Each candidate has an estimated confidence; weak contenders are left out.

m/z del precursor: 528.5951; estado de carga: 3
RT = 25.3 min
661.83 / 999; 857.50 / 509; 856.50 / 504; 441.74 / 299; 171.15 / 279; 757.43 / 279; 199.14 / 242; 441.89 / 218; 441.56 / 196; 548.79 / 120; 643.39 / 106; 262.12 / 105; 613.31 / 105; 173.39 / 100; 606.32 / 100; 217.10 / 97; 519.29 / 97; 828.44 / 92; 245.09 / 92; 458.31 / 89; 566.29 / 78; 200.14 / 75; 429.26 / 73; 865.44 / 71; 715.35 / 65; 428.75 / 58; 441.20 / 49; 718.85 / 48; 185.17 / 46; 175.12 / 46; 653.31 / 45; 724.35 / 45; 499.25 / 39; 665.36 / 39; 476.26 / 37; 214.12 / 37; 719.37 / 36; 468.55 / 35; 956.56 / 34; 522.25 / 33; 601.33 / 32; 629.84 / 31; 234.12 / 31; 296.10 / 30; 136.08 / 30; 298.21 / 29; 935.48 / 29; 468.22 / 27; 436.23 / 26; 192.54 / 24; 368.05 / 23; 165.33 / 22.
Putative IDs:
1) FNPEVDVRPHW(+31.99)R, probable
Mods: dioxidation on W11 | Formula: C71H102N22O20 | Monoisotopic mass: 1582.7641 Da | Cleavages seen: 7 of 11 | Protein: Fumarate reductase iron-sulfur subunit (sdhB, A0A0D8FTF3) | Measured neutral mass: 1582.763 Da | Order not shown by the fragments: V7-W11
Peak labels:
mz,ion
175.12,y1
234.12,a2
245.09,b2-NH3
262.12,b2
441.20,int. PEVD
441.56,y10+++
441.74,y6++
441.89,y10+++ M+1
499.25,y7++
548.79,y8++
613.31,y9++
653.31,y10-NH3++
661.83,y10++
718.85,y11++
865.44,y6-NH3

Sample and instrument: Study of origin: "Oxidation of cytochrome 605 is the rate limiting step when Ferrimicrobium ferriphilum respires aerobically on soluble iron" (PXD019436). The sample derives from Ferrimicrobium acidiphilum DSM 19497. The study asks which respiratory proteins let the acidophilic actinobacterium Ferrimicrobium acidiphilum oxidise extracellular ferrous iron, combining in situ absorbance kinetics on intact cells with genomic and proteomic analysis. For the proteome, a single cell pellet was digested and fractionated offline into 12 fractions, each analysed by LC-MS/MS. Recorded for this sample: run type: fraction series; strain: DSM 19497; material: cells; fraction: basic reverse phase fraction 10. The sample was digested using trypsin. Peptides were fragmented with HCD and the spectra were recorded on Orbitrap Fusion.